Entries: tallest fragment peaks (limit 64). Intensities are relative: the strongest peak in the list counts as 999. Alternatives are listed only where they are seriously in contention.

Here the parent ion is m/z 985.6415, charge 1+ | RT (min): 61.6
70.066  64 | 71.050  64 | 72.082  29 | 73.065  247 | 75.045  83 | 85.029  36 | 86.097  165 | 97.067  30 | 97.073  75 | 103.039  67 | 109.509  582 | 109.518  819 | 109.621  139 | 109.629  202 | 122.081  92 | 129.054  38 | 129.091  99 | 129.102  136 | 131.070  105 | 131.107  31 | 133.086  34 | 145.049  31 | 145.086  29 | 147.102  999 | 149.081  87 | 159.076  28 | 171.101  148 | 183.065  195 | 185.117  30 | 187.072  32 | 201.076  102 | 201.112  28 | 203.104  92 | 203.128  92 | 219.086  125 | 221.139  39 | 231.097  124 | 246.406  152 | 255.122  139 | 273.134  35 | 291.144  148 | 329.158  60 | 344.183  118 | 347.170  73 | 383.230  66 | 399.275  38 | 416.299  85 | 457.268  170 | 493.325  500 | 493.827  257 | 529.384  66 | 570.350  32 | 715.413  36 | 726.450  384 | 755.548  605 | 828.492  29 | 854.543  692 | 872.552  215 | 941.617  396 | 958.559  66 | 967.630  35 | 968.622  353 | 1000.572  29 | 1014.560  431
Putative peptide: TELLIRKL - 0.99
Modifications: none | Chemical formula: C45H84N12O12 | Calculated mass: 984.6332 Da | Error: +1.1 ppm | Cleavages seen: 6 of 7 | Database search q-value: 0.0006 | Precursor neutral mass: 984.634 Da
Peaks accounted for: imm L/I (86.10) | a2 (203.10) | b2 (231.10) | b3 (344.18) | y3 (416.30) | b4 (457.27) | y4 (529.38) | b5 (570.35) | b6 (726.45) | y6 (755.55) | b7 (854.54) | precursor-H2O (967.63) | precursor-NH3 (968.62)

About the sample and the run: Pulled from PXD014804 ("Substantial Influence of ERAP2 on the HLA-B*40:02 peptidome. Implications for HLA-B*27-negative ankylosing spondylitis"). Sample organism: Homo sapiens. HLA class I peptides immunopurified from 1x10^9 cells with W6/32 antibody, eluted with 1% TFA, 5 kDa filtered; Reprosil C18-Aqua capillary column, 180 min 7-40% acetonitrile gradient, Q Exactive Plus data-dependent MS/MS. The sample: strain: HMy2.C1R transfected with HLA-B*40:02; material: B lymphoblastoid cells; extract: HLA class I-bound peptides (W6/32 immunoaffinity, acid elution). Sample preparation did not include digestion with a protease. MS2 fragmentation method: HCD.